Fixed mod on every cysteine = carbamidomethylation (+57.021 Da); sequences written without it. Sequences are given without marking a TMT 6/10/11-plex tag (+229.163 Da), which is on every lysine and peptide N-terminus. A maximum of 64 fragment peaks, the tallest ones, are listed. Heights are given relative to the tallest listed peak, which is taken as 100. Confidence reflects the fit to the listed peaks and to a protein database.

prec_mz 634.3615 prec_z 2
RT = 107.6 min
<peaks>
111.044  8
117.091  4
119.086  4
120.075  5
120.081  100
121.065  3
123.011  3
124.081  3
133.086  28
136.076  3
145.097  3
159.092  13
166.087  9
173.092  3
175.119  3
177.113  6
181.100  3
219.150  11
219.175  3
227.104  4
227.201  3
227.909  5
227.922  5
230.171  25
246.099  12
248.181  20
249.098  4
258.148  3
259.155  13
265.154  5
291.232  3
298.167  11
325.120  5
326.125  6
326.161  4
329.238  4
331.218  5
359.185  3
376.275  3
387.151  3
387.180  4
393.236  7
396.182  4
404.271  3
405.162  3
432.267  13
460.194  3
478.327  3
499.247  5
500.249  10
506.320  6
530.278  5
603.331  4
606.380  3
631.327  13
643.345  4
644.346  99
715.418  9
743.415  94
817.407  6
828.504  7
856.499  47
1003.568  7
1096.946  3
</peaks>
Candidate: TTPDVIFVF
Estimated confidence: 99%
Not ruled out: none
Elemental formula: C59[13C]4H95N10[15N]O16; Theoretical neutral mass: 1266.7063 Da; Share of listed intensity explained: 59%; Bond coverage: 7 of 8; Protein match: Small ribosomal subunit protein eS24 (RPS24, P62847); Protein positions: 50-58; Residues the ladder does not order: P3-D4
Assigned peaks:
166.087 y1+
265.154 y2+
331.218 b1+
432.267 b2+
644.346 b4+
743.415 b5+
856.499 b6+
1003.568 b7+
404.271 a2+
715.418 a5+
828.504 a6+
120.081 imm. F
230.171 whole tag

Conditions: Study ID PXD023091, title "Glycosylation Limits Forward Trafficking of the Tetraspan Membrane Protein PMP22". Material from Homo sapiens was analysed. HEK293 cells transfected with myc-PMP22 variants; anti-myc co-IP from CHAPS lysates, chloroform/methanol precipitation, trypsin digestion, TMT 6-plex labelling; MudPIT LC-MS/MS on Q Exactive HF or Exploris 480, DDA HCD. Digestion of the proteins employed trypsin. The fragments were produced by HCD.